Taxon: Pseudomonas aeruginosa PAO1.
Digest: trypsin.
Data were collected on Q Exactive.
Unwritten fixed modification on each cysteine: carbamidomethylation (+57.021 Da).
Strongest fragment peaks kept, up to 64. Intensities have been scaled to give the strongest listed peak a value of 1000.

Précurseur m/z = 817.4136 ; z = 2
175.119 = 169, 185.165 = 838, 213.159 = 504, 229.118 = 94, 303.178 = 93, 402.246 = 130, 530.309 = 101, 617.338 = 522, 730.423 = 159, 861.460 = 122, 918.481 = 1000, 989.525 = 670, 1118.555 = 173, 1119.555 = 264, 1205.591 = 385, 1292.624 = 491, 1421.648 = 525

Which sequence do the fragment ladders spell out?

The precursor has m/z 817.4136 and charge 2+, which gives a neutral mass of 1632.813 Da.

From the C-terminus, the y series, with water plus one proton (19.018) as its origin:
y1 175.119: +156.101 = R
y2 303.178: +128.059 = Q
y3 402.246: +99.068 = V
y4 530.309: +128.063 = Q
y5 617.338: +87.029 = S
y6 730.423: +113.085 = L/I
y7 861.460: +131.037 = M
y8 918.481: +57.021 = G
y9 989.525: +71.044 = A
y10 1118.555: +129.030 = E
y11 1205.591: +87.036 = S
y12 1292.624: +87.033 = S
y13 1421.648: +129.024 = E
Last y ion to MH+: 212.17 = maybe L/I + V; order not shown

The steps fix [gap 212.17]ESSEAGMLSQVQR, where a mass stands for residues that they leave open. L is written for L/I.

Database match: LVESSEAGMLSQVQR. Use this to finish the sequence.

LV weighs 212.152, for the gap of 212.17.
Calculated mass 1632.814 Da; observed 1632.813 Da.

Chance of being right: 99%
Fragment ions:
175.119 y1
303.178 y2
402.246 y3
530.309 y4
617.338 y5
730.423 y6
861.460 y7
918.481 y8
989.525 y9
1118.555 y10
1205.591 y11
1292.624 y12
1421.648 y13
213.159 b2
185.165 a2
229.118 int. VE